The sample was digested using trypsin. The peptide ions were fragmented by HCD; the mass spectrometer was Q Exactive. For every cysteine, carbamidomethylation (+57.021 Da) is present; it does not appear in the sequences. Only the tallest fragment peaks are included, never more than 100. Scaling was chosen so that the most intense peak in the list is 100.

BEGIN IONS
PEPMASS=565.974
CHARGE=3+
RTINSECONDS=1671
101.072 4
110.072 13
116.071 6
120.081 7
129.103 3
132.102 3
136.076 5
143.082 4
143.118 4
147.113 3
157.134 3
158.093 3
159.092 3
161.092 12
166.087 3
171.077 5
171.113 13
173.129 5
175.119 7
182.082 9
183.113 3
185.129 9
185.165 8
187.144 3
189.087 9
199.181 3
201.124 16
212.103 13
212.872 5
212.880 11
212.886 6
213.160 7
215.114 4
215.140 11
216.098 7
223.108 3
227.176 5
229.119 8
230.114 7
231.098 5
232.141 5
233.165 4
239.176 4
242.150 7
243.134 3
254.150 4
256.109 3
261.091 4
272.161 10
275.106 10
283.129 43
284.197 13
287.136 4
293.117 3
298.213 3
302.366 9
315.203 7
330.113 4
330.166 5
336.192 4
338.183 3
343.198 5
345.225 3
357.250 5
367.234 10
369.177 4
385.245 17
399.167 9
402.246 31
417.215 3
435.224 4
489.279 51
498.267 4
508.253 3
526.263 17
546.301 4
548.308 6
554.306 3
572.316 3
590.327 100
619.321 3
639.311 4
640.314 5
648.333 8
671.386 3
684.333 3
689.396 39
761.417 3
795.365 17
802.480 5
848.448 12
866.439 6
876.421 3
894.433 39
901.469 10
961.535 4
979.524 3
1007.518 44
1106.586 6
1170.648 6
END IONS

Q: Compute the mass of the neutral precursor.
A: 1694.900 Da; that is (m/z − 1.00728) times 3.

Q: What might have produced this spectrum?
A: TSSIHPGDVLVTSGLGR
Confidence: very high

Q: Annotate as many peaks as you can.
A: 110.07 [imm(H)], 143.12 [internal GL-CO], 158.09 [y(1)-NH3], 161.09 [a(2)], 171.08 [b(2)-H2O], 171.11 [internal GL], 173.13 [internal SI-CO], 175.12 [y(1)], 183.11 [internal SI-H2O], 185.17 [internal VL-CO], 189.09 [b(2)], 201.12 [internal SI], 213.16 [internal VL], 215.11 [y(2)-NH3], 232.14 [y(2)], 336.19 [y(7)-H2O++], 338.18 [internal SIH], 345.23 [y(3)], 369.18 [internal PGDV], 402.25 [y(4)], 489.28 [y(5)], 498.27 [a(5)], 508.25 [b(5)-H2O], 526.26 [b(5)], 572.32 [y(6)-H2O], 590.33 [y(6)], 671.39 [y(7)-H2O], 689.40 [y(7)], 795.37 [b(8)], 802.48 [y(8)], 866.44 [a(9)], 876.42 [b(9)-H2O], 894.43 [b(9)], 979.52 [a(10)], 1007.52 [b(10)], 1106.59 [b(11)], 1170.65 [y(12)]

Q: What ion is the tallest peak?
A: That's y(6) at m/z 590.327, in other words the last 6 residues (TSGLGR), charge 1+.

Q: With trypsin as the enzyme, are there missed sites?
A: Missed cleavages: none.